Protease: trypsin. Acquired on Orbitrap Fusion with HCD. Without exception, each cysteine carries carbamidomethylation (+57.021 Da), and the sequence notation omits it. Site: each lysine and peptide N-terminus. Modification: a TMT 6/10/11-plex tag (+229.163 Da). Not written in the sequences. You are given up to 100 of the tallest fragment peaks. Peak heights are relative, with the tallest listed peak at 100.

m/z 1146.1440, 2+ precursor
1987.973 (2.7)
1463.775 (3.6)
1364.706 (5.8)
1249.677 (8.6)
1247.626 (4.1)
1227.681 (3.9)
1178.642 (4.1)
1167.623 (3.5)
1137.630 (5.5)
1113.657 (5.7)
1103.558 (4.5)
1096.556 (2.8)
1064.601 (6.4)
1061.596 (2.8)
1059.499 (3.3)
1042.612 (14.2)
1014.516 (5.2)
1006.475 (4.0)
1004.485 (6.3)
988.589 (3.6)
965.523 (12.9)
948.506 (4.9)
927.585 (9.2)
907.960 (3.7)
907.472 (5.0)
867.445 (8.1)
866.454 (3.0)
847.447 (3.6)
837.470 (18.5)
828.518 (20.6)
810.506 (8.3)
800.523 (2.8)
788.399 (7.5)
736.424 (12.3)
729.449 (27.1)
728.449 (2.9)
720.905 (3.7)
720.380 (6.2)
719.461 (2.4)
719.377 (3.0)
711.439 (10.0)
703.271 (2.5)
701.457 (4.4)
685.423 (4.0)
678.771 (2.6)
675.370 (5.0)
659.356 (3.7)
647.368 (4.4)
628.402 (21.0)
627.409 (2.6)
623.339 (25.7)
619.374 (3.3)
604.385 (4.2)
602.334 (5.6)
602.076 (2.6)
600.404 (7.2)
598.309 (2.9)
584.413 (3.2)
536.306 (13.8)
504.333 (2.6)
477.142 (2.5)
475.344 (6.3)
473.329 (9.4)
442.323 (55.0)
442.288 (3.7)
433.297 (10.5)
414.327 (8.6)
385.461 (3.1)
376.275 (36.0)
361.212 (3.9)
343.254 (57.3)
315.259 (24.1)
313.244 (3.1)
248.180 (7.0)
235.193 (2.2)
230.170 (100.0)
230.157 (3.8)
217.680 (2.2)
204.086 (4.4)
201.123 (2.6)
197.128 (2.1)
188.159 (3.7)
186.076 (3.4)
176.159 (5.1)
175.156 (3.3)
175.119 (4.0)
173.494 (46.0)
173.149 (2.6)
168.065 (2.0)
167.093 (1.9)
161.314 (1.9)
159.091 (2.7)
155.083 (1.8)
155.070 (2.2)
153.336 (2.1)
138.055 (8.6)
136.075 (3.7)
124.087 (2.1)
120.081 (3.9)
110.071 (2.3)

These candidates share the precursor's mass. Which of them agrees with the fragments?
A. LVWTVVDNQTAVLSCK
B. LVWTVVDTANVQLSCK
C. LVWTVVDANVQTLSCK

C
For the b and y ions, the match counts are 14 for A, 14 for B and 19 for C.

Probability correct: 0.99
Identified fragments: y1 at 376.275; y2 at 536.306; y3 at 623.339; y4 at 736.424; y5 at 837.470; y6 at 965.523; y7 at 1064.601; y8 at 1178.642; y9 at 1249.677; y10 at 1364.706; y11 at 1463.775; b1 at 343.254; b2 at 442.323; b3 at 628.402; b4 at 729.449; b5 at 828.518; b6 at 927.585; b7 at 1042.612; b8 at 1113.657; y6-NH3 at 948.506; b4-H2O at 711.439; b5-H2O at 810.506; a1 at 315.259; a2 at 414.327; a3 at 600.404; a4 at 701.457; a5 at 800.523; parent-NH3++ at 1137.630; internal TV at 201.123; immonium W at 159.091; intact tag at 230.170